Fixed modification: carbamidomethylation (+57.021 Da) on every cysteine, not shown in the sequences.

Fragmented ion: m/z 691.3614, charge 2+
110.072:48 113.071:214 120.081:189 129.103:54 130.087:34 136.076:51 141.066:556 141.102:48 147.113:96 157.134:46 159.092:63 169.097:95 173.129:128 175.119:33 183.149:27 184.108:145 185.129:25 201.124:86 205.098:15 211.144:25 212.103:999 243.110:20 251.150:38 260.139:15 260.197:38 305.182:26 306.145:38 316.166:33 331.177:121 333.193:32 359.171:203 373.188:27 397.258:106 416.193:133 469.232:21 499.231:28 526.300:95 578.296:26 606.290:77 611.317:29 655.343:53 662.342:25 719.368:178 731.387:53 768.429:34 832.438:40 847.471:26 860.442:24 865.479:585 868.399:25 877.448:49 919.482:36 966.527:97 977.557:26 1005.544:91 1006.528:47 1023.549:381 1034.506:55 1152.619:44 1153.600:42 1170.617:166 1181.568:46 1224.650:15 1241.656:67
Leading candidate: (carb)-PAFGTPLEEHLK
Match probability: 99%
Other contenders: none
Error: +3.2 ppm
Intensity explained: 78%
Bonds covered: 11 of 11
Protein: Rho GTPase-activating protein 17 (ARHGAP17, Q68EM7)
Taxon: Homo sapiens
Precursor neutral mass: 1380.708 Da
Order taken from the database: none
Explained peaks: {"y1": 147.113, "y2": 260.197, "y3": 397.258, "y4": 526.300, "y5": 655.343, "y6": 768.429, "y7": 865.479, "y8": 966.527, "y9": 1023.549, "y10": 1170.617, "y11": 1241.656, "b1": 141.066, "b2": 212.103, "b3": 359.171, "b4": 416.193, "y1-H2O": 129.103, "y1-NH3": 130.087, "y7-H2O": 847.471, "y9-H2O": 1005.544, "y9-NH3": 1006.528, "y10-NH3": 1153.600, "b5-H2O": 499.231, "a1": 113.071, "a2": 184.108, "a3": 331.177, "internal-PL-CO": 183.149, "internal-FG": 205.098, "internal-PL": 211.144, "internal-HL": 251.150, "internal-FGT": 306.145, "internal-PLEE": 469.232, "internal-PLEEH": 606.290, "immonium H": 110.072, "immonium F": 120.081}

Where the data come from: Species sampled: Homo sapiens. Experimental condition: strain: HEK293T; material: cells; method: Q Exactive, data-dependent MS/MS. Digestion enzyme: trypsin. Peptide fragmentation: HCD.